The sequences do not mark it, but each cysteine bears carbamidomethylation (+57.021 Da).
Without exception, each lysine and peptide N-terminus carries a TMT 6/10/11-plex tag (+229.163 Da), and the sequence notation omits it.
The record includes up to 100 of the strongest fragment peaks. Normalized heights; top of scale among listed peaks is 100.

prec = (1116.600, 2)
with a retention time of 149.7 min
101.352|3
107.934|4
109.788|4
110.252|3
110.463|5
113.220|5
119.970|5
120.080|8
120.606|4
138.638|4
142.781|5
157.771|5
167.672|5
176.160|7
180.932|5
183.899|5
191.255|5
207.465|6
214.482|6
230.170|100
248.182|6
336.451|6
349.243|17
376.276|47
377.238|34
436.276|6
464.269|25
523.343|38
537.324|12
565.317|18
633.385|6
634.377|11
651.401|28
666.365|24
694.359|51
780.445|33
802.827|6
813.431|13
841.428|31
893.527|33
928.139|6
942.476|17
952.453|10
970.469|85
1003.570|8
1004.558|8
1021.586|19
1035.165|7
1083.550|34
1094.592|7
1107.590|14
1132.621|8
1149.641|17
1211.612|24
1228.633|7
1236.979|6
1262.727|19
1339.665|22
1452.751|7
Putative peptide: FSTEFELQQLEQFK 99%
Mods: only the fixed ones | Monoisotopic mass: 2231.1880 Da | Protein: Aminopeptidase N (ANPEP, P79171) | Residues: 910-923 | Species: Felis catus | Neutral mass: 2231.185 Da | Residues whose order the peaks leave open: none
Fragment matches:
m/z 120.080: immonium F
m/z 230.170: whole tag
m/z 349.243: a1
m/z 376.276: y1
m/z 377.238: b1
m/z 436.276: a2
m/z 464.269: b2
m/z 523.343: y2
m/z 537.324: a3
m/z 565.317: b3
m/z 634.377: y3-17
m/z 651.401: y3
m/z 666.365: a4
m/z 694.359: b4
m/z 780.445: y4
m/z 813.431: a5
m/z 841.428: b5
m/z 893.527: y5
m/z 942.476: a6
m/z 952.453: b6-18
m/z 970.469: b6
m/z 1003.570: y6-18
m/z 1004.558: y6-17
m/z 1021.586: y6
m/z 1083.550: b7
m/z 1107.590: prec-18(2+)
m/z 1132.621: y7-17
m/z 1149.641: y7
m/z 1211.612: b8
m/z 1262.727: y8
m/z 1339.665: b9
m/z 1452.751: b10

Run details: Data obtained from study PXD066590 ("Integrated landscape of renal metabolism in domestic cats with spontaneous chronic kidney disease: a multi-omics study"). Sample organism: Felis catus. Sample details: material: kidney cortex. The protease used was trypsin. MS/MS acquired on Orbitrap Fusion Lumos.